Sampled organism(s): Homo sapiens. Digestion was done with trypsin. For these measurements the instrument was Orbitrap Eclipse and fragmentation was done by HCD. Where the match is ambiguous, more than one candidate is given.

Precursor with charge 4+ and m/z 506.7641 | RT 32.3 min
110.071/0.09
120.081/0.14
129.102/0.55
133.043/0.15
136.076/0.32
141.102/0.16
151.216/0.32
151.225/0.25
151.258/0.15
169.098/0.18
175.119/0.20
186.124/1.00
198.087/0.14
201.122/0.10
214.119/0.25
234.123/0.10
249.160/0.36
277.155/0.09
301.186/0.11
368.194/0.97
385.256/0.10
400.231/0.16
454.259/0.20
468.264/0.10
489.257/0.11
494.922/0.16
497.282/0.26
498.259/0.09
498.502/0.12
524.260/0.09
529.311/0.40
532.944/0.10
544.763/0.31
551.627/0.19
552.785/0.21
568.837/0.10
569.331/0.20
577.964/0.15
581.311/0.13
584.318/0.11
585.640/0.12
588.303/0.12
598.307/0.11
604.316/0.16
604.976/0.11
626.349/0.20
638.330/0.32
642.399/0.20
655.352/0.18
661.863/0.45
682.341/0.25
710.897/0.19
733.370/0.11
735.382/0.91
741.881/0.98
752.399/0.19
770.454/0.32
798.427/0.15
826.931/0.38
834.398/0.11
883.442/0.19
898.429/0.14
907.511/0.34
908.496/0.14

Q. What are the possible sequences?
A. NVGTGLC(+57.02)ADTKHGALGSPLR
Posterior probability: 99%

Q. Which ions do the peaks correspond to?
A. imm. H at 110.071, imm. C(cam) at 133.043, y1 at 175.119, a2 at 186.124, b2 at 214.119, y3 at 385.256, y9^2 at 454.259, y14^3 at 494.922, y5 at 529.311, y16^3 at 551.627, y11^2 at 568.837, y18^3 at 604.316, y12^2 at 626.349, y6 at 642.399, y13^2 at 661.863, y14-17^2 at 733.370, y14^2 at 741.881, y8 at 770.454, y15^2 at 798.427, y16^2 at 826.931, y9 at 907.511

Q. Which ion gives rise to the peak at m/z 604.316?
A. The ion y18^3 accounts for m/z 604.316: the last 18 residues (GTGLCADTKHGALGSPLR), charge 3+.

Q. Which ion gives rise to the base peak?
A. m/z 186.124 corresponds to a2, i.e. the first 2 residues (NV), charge 1+, minus CO.

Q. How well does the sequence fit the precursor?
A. Expected m/z 506.7640; deviation +0.2 ppm.